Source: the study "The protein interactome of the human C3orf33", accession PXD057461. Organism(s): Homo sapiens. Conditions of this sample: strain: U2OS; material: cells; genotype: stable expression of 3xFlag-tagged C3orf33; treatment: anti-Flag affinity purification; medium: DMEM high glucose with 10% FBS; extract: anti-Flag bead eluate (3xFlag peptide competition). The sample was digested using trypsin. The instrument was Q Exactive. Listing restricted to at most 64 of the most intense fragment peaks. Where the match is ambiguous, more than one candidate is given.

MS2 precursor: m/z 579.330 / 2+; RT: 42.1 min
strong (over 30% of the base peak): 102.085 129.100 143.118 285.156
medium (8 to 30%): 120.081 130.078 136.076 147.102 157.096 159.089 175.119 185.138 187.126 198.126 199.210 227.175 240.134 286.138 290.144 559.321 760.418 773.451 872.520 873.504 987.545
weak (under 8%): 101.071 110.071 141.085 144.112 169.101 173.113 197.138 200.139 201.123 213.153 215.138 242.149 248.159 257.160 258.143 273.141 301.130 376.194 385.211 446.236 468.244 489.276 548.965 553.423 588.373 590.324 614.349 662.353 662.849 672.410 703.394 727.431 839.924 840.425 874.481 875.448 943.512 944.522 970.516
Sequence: (+57.02)-LDVTILSPSR
Estimated probability: 0.85
Modified residues: carbamidomethylation on the N-terminus
Elemental formula: C50H88N14O17
Calculated mass: 1156.6452 Da
Organism: Homo sapiens
Annotation:
m/z 143.118: a1
m/z 175.119: y1
m/z 258.143: a2
m/z 286.138: b2
m/z 385.211: b3
m/z 446.236: y4
m/z 468.244: b4-H2O
m/z 559.321: y5
m/z 672.410: y6
m/z 773.451: y7
m/z 872.520: y8
m/z 970.516: y9-NH3
m/z 987.545: y9